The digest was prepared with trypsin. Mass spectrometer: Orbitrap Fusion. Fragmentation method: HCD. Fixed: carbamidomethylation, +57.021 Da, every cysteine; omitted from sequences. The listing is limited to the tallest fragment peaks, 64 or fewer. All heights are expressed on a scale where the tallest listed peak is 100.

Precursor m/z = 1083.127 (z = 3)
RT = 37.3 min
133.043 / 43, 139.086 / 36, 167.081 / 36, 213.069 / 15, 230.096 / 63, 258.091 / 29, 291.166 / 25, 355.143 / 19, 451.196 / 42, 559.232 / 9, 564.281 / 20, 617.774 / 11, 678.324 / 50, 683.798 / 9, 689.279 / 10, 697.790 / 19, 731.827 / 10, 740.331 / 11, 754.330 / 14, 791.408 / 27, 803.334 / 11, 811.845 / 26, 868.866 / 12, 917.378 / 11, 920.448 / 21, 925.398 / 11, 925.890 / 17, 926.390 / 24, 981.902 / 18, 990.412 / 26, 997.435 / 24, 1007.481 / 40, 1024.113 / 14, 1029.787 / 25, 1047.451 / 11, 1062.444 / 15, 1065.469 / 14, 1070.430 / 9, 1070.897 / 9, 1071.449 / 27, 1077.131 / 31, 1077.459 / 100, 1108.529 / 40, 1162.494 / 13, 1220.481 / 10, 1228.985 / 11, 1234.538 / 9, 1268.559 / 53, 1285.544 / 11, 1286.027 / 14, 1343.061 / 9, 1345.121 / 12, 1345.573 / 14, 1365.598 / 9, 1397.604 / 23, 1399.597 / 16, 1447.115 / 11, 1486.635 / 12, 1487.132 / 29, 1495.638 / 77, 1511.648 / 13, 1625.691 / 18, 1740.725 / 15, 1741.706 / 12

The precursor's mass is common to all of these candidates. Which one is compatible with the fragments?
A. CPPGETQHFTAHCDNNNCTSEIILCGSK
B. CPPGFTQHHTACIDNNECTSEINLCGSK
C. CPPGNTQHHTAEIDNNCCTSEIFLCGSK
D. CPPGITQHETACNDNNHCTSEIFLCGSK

B - CPPGFTQHHTACIDNNECTSEINLCGSK. Matching b and y ions: 9 for A, 29 for B, 7 for C and 7 for D.

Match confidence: confident
Labelled peaks: [(1077.459, "prec-NH3+++"), (1495.638, "y26++"), (230.096, "a2+"), (1268.559, "y11+"), (678.324, "y6+"), (133.043, "a1+"), (451.196, "y4+"), (1108.529, "y10+"), (1007.481, "y9+"), (1077.131, "prec-H2O+++"), (1487.132, "y26-NH3++"), (258.091, "b2+"), (791.408, "y7+"), (990.412, "b17++"), (811.845, "b14++"), (1029.787, "y27+++"), (291.166, "y3+"), (926.390, "b16++ M+1"), (997.435, "y26+++"), (1397.604, "y12+"), (920.448, "y8+"), (564.281, "y5+"), (697.790, "b12++"), (355.143, "b3+"), (1625.691, "y14+"), (981.902, "b17-NH3++"), (925.890, "b16++"), (1740.725, "y15+"), (1286.027, "y22-NH3++"), (754.330, "b13++"), (1511.648, "y13+"), (868.866, "b15++"), (1486.635, "y26-H2O++"), (617.774, "b11++"), (925.398, "b8+"), (917.378, "b16-NH3++"), (1228.985, "b21++"), (803.334, "b14-NH3++"), (1447.115, "y25++"), (1220.481, "b21-NH3++"), (689.279, "b12-NH3++"), (1070.430, "b18++"), (559.232, "b5+"), (1234.538, "b11+")]